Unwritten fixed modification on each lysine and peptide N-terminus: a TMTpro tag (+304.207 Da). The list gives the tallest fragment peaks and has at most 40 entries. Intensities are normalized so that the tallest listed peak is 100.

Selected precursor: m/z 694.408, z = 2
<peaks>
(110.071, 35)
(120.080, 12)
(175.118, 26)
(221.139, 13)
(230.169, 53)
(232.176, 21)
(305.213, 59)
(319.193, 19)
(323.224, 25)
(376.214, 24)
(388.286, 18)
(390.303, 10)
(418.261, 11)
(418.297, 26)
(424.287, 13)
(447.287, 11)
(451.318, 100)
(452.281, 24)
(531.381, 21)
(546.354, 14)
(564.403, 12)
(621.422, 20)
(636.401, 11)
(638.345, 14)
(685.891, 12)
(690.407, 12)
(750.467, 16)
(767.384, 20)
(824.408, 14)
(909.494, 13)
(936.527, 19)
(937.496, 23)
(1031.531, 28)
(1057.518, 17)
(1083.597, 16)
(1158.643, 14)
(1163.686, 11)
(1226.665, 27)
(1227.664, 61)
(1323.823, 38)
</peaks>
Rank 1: FGEEGLK [98%]
Modified residues: only the fixed ones | Calculated monoisotopic mass: 1386.8004 Da | Neutral mass: 1386.801 Da | Order not fixed by the main ion series: G2-E3
Labelled peaks: 120.080 = immonium F, 305.213 = cleaved tag, 424.287 = a1, 451.318 = y1, 452.281 = b1, 564.403 = y2, 621.422 = y3, 638.345 = b3, 685.891 = precursor-NH3^2, 750.467 = y4, 767.384 = b4, 824.408 = b5, 909.494 = a6, 936.527 = y6, 937.496 = b6

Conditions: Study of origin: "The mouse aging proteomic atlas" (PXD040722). Organism of origin: Mus musculus. Conditions of this sample: strain: C57BL/6J; genotype: wild type; mixed in run: ages 6, 15, 24 and 30 months. Proteolysis: trypsin. Acquired on Orbitrap Fusion Lumos.